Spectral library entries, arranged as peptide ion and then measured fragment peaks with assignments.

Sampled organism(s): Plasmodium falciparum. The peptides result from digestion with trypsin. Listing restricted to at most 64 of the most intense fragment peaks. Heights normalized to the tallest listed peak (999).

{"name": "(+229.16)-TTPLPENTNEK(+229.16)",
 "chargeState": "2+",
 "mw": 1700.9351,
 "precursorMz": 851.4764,
 "mass": [110.071,136.076,157.133,175.118,175.156,183.149,185.071,188.159,199.108,227.102,230.170,246.156,248.180,287.191,303.222,331.217,341.145,344.212,360.243,376.275,388.239,404.270,414.254,432.265,444.265,449.787,469.287,485.291,505.317,511.309,530.777,614.407,619.360,642.401,666.371,702.399,720.408,805.447,817.422,829.459,833.467,834.451,842.469,842.961,868.495,903.421,904.420,963.493,982.534,1042.531,1043.519,1060.545,1173.632,1253.656,1270.682,1326.671,1344.677,1371.728,1472.783,1501.787,1509.779,1527.792,1544.816,1545.815],
 "rel": [90,48,37,57,196,44,37,102,45,36,999,51,150,77,145,470,42,35,38,392,176,181,111,569,40,36,42,70,137,52,173,290,127,391,55,37,126,65,36,237,102,202,141,155,76,39,56,46,48,45,57,846,72,42,529,54,50,109,77,37,39,80,222,395],
 "annotation": ["","","","","","","","","TP internal","PE internal","intact tag","","","","a1","b1","PEN internal","","","y1","","a2","b2-H2O","b2","","","","","y2","b3-H2O","y7^2+","a4","y3","b4","","y4-H2O","y4","","y5-NH3","","","y5","prec-H2O^2+","prec-NH3^2+","b6","","","y6","b7","y7-H2O","y7-NH3","y7","y8","y9-NH3","y9","b10","","y10","","","","","",""]}
How sure: 99%

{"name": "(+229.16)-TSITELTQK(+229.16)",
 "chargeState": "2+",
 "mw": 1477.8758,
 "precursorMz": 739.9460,
 "mass": [100.103,110.071,120.081,136.076,158.136,173.149,175.119,175.156,176.159,188.159,208.096,219.146,229.166,230.170,231.097,248.181,287.191,303.222,313.242,331.217,376.275,390.254,400.238,418.249,448.254,487.307,503.338,504.334,513.324,531.333,588.355,604.384,605.381,632.380,649.366,708.927,717.931,718.464,730.938,731.431,733.428,743.411,761.422,791.423,829.497,846.510,847.507,874.506,904.524,931.525,948.553,957.538,975.552,992.581,1061.640,1085.603,1103.610,1121.625,1148.670,1249.719,1277.726,1285.720,1303.738,1321.752],
 "rel": [25,66,27,25,52,29,59,40,175,107,22,21,24,956,28,58,60,134,26,259,374,65,52,330,22,47,147,222,58,202,29,26,333,162,26,24,231,249,282,54,84,58,419,30,23,56,152,242,24,39,322,50,176,35,77,50,88,57,200,136,70,32,142,999],
 "annotation": ["","","","","","","","","","","","","","intact tag","TE internal","","","a1","","b1","y1","a2","b2-H2O","b2","","y2-NH3","a3","y2","b3-H2O","b3","y3-NH3","a4","y3","b4","","","","y4","prec-H2O^2+","prec-NH3^2+","a5","b5-H2O","b5","","y5-H2O","a6","y5","b6","","y6-NH3","y6","b7-H2O","b7","","y7","b8-H2O","b8","","y8","","","","",""]}
How sure: 99%

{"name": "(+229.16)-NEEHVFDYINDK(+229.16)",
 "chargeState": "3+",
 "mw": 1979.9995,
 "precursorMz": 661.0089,
 "mass": [110.071,120.081,136.076,157.133,175.119,175.156,185.070,188.159,219.149,228.134,230.170,247.196,248.180,249.159,263.102,267.109,273.212,276.133,301.207,313.243,315.259,344.212,345.196,347.179,348.187,356.184,361.176,362.171,370.182,376.275,405.718,415.294,419.716,426.165,445.259,473.255,489.359,491.303,493.249,499.230,529.317,530.321,548.329,550.764,574.303,588.318,602.297,602.443,605.345,616.312,618.297,618.798,629.407,685.480,686.482,711.361,718.428,739.356,838.423,881.491,996.519,1100.512,1143.586,1164.640],
 "rel": [644,72,130,17,18,36,22,26,17,20,448,45,75,29,38,19,17,18,46,21,23,26,31,29,20,226,27,33,999,430,59,26,199,18,23,87,42,88,26,18,19,70,37,480,32,33,473,27,328,22,41,42,100,17,20,50,142,253,33,82,77,26,66,20],
 "annotation": ["imm(H)","imm(F)","imm(Y)","","","","","","","IN internal","intact tag","","","","FD internal","EH internal","","","","","","b1","","","","","b4-H2O^2+","VFD internal","b4^2+","y1","","","b5^2+","FDY internal","a2","b2","","y2","b6^2+","HVFD internal","","","","b7^2+","a3","y3-NH3","b3","","y3","","","","","","","a4","y4","b4","b5","y5","y6","b7","y7",""]}
How sure: 99%